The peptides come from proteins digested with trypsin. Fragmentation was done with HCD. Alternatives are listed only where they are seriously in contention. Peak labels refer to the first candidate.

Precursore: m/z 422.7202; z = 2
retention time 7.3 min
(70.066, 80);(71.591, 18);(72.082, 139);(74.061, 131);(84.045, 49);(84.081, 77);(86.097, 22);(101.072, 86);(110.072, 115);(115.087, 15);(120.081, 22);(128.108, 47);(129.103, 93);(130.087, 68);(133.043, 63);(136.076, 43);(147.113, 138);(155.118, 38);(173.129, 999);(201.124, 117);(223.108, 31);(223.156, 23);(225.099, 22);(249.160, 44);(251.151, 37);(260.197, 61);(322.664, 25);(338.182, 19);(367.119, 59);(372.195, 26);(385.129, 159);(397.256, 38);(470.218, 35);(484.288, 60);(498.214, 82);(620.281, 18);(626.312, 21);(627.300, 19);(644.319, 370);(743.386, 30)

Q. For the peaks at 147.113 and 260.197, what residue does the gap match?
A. The match is leucine or isoleucine (L/I): gap 113.084, residue mass 113.084.

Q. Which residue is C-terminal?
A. That is lysine (K).

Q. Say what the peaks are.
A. 72.08 -> immonium V, 74.06 -> a1, 84.08 -> immonium K-NH3, 86.10 -> immonium L/I, 110.07 -> immonium H, 129.10 -> y1-H2O, 130.09 -> y1-NH3, 133.04 -> immonium C(cam), 147.11 -> y1, 173.13 -> a2, 201.12 -> b2, 223.16 -> internal HI-CO, 225.10 -> internal SH, 251.15 -> internal HI, 260.20 -> y2, 322.66 -> y5^2, 338.18 -> internal SHI, 367.12 -> internal C(+57.02)SH-H2O, 372.20 -> y6^2, 385.13 -> internal C(+57.02)SH, 397.26 -> y3, 484.29 -> y4, 498.21 -> internal C(+57.02)SHI, 626.31 -> y5-H2O, 644.32 -> y5, 743.39 -> y6

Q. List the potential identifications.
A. TVC(+57.02)SHIK - 99%

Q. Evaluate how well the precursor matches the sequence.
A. Calculated m/z: 422.7209; error: -1.7 ppm.

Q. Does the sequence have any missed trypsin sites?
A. Zero missed sites.

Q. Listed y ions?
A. y1, y2, y3, y4, y5 and y6.

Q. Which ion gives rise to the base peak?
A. The identity of the m/z 173.129 peak is a2: the first 2 residues (TV), charge 1+, minus CO.